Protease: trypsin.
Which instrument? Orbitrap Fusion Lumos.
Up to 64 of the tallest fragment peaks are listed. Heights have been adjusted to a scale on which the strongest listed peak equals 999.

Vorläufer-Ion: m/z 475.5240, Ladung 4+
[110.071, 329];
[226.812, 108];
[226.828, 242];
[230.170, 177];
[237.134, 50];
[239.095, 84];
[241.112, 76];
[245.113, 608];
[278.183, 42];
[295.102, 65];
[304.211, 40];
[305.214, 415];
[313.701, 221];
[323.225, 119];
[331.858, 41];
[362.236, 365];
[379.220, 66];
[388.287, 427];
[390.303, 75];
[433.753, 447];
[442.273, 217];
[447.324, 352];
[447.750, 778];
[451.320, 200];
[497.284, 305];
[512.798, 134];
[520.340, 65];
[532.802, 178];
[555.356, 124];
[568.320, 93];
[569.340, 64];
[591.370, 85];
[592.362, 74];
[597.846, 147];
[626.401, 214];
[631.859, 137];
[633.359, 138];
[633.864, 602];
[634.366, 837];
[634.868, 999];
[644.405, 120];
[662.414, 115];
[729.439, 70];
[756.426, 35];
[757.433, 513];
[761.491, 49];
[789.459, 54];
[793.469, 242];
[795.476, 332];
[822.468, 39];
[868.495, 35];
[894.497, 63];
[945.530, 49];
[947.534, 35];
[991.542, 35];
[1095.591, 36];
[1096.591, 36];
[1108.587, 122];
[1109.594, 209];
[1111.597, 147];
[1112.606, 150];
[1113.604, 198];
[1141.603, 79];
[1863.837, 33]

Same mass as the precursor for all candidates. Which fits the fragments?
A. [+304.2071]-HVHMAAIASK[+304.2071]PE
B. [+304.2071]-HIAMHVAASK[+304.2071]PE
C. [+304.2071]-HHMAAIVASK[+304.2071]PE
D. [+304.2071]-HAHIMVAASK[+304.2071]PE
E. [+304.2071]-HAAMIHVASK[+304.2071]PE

Chosen: B ([+304.2071]-HIAMHVAASK[+304.2071]PE). Per candidate, the matched b and y ions number 5 for A, 13 for B, 5 for C, 9 for D and 5 for E.

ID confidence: 99%
Identified fragments: 245.113 y(2), 442.273 b(1), 555.356 b(2), 278.183 b(2)++, 313.701 b(3)++, 757.433 b(4), 379.220 b(4)++, 894.497 b(5), 447.750 b(5)++, 497.284 b(6)++, 331.858 b(6)+++, 532.802 b(7)++, 568.320 b(8)++, 729.439 a(4), 662.414 int. AASK[+304.2071], 110.071 H immonium, 305.214 whole tag